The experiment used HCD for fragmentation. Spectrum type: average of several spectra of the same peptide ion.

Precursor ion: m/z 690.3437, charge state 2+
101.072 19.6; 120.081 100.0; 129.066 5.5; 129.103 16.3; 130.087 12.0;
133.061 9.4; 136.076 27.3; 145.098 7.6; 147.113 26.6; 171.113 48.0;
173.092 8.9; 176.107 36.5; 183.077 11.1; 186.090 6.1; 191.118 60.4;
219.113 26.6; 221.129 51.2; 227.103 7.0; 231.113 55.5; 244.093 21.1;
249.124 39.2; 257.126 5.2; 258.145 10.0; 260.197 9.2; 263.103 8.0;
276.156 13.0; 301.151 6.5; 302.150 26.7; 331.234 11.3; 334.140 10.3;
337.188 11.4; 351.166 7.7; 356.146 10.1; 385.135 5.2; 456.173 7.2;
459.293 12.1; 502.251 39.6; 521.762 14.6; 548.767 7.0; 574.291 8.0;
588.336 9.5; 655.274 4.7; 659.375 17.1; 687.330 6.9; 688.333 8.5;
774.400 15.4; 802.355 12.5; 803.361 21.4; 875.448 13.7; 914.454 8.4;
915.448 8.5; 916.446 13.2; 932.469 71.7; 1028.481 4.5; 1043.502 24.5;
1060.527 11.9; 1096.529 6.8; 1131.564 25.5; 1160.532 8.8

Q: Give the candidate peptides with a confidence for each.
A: FTAQGTDAEQALK, firm

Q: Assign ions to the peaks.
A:
120.081 → immonium F
932.469 → y9
231.113 → b2-H2O
221.129 → a2
249.124 → b2
302.150 → b3-H2O
147.113 → y1
1131.564 → y11
1043.502 → y10-NH3
101.072 → immonium Q
659.375 → y6
129.103 → y1-H2O
774.400 → y7
521.762 → y10-H2O²⁺
875.448 → y8
459.293 → y4
130.087 → y1-NH3
1060.527 → y10
331.234 → y3
588.336 → y5
260.197 → y2
173.092 → internal TA
915.448 → y9-NH3
914.454 → y9-H2O
145.098 → internal TA-CO
301.151 → internal TAQ
186.090 → internal QG
257.126 → internal AQG